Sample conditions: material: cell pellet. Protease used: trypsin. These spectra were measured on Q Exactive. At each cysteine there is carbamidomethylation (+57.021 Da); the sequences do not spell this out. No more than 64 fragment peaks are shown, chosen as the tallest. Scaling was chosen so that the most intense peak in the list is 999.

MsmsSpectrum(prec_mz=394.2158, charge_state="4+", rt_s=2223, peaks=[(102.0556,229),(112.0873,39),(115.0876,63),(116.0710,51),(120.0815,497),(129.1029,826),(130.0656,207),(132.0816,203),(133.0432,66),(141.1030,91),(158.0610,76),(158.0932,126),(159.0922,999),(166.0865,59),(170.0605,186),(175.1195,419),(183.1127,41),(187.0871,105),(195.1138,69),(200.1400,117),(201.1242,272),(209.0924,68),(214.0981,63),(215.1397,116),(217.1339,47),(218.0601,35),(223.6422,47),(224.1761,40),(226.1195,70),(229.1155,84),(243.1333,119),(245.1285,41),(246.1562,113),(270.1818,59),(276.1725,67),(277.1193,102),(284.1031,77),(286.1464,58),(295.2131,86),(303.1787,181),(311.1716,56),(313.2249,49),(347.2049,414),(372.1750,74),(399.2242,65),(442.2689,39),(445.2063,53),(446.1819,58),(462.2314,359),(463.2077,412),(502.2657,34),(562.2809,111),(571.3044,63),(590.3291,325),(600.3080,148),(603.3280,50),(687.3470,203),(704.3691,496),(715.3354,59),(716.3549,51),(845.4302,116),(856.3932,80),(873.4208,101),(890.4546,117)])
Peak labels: 175.1195 -> y1+ | 246.1562 -> y2+ | 347.2049 -> y3+ | 462.2314 -> y4+ | 590.3291 -> y5+ | 704.3691 -> y6+ | 890.4546 -> y7+ | 502.2657 -> y8++ | 200.1400 -> b2+ | 313.2249 -> b3+ | 442.2689 -> b4+ | 571.3044 -> b5+ | 158.0932 -> y1-NH3+ | 445.2063 -> y4-NH3+ | 687.3470 -> y6-NH3+ | 873.4208 -> y7-NH3+ | 183.1127 -> b2-NH3+ | 295.2131 -> b3-H2O+ | 215.1397 -> internal LE-CO | 243.1333 -> internal LE | 372.1750 -> internal LEE | 102.0556 -> immonium E | 112.0873 -> immonium R-NH3 | 159.0922 -> immonium W
Hits:
1. AKLEELWNKDTAR - almost certain, 98%
Calculated mass: 1572.8260 Da | Error: +5.1 ppm | Share of listed intensity explained: 49% | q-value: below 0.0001 | Source protein: Knotted carbamoyltransferase YgeW (ygeW, A0A0B7GWW4) | Location: 381-393